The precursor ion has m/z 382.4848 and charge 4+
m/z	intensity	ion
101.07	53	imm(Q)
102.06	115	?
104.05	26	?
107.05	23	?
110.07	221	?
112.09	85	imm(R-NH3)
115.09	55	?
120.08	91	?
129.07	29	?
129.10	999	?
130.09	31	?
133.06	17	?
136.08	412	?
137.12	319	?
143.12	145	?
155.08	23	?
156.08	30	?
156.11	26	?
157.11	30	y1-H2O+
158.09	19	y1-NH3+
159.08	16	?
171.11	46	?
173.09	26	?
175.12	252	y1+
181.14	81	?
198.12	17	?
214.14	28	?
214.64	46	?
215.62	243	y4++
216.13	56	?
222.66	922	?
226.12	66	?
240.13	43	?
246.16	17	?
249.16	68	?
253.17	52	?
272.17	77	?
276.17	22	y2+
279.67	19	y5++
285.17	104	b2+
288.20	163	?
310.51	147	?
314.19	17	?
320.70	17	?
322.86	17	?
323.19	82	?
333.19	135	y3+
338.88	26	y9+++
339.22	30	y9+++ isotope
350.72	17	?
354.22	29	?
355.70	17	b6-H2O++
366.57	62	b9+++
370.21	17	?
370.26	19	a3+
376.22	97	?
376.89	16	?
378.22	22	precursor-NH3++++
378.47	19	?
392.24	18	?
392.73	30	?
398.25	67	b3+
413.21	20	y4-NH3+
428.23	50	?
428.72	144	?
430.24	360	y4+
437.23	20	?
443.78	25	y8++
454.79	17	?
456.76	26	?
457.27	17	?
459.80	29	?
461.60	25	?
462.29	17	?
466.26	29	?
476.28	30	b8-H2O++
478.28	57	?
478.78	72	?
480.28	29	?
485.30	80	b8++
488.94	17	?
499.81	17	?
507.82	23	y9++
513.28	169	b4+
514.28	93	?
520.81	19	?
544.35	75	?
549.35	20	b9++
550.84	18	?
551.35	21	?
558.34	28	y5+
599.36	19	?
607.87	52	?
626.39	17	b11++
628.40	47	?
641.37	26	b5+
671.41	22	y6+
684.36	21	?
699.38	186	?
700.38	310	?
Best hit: RQLDKSKLKPGTR
Conf.: secure, 99%
Modified residues: none | Formula: C65H119N23O19 | Precursor error: +3.2 ppm | Explained intensity: 25% | Cleavages seen: 10 of 12

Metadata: Sample species: Homo sapiens. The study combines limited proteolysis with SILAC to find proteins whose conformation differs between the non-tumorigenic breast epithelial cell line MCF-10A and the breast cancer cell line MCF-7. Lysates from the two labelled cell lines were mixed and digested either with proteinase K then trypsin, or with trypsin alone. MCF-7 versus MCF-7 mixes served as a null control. Sample conditions: material: cell lysate; method: SILAC, Q Exactive; silac pair: MCF-10A vs MCF-7. Enzyme: trypsin. The method of fragmentation was HCD.